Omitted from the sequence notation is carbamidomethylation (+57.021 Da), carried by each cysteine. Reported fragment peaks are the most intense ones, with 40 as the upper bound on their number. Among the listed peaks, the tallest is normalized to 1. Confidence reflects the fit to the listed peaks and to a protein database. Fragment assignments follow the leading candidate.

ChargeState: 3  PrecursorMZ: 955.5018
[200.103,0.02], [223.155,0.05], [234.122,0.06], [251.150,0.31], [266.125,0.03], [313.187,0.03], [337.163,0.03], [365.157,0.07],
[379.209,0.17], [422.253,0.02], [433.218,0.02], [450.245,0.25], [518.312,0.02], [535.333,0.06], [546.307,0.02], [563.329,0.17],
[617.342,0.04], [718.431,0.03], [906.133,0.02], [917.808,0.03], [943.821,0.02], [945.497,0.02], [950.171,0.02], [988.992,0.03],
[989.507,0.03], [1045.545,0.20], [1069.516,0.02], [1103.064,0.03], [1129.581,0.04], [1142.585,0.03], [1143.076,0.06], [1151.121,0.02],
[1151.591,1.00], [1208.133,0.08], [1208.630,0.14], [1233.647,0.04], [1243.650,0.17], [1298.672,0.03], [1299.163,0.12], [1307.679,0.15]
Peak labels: y6 at 718.43, y10 at 1233.65, y10^2 at 617.34, y17^2 at 945.50, y18^2 at 988.99, y19^2 at 1045.55, y20^2 at 1103.06, y21^2 at 1151.59, y22^2 at 1208.13, y23^2 at 1243.65, y24^2 at 1307.68, y25^3 at 917.81, b2 at 251.15, b3 at 379.21, b4 at 450.25, b5 at 563.33, y21-H2O^2 at 1142.59, y21-NH3^2 at 1143.08, y24-H2O^2 at 1298.67, y24-NH3^2 at 1299.16, b4-NH3 at 433.22, b5-NH3 at 546.31, a2 at 223.16, a4 at 422.25, a5 at 535.33, int(QA) at 200.10, int(HQ) at 266.13, int(QAI) at 313.19, int(HQA) at 337.16, y22^2 isotope at 1208.63
First choice: LHQAIPDLSSAGVLNDTERETPVFVR (prob. 0.90)
Molecular formula: C125H202N36O41 | Cleavages seen: 11 of 25 | Species: Aspergillus brasiliensis | Observed mass: 2863.484 Da | Order taken from the database: S10-D16, T17-E20, T21-R26

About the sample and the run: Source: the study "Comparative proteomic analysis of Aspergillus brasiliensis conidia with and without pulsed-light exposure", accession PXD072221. The sample material stems from Aspergillus brasiliensis CBS 101740. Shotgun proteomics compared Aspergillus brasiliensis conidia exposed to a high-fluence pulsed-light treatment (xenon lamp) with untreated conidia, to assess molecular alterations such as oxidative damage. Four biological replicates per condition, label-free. Sample details: strain: CBS 101740; material: conidia; treatment: untreated control; dose: 0 J/cm2. Proteins were subjected to digestion with trypsin. Tandem mass spectra were obtained on Q Exactive HF.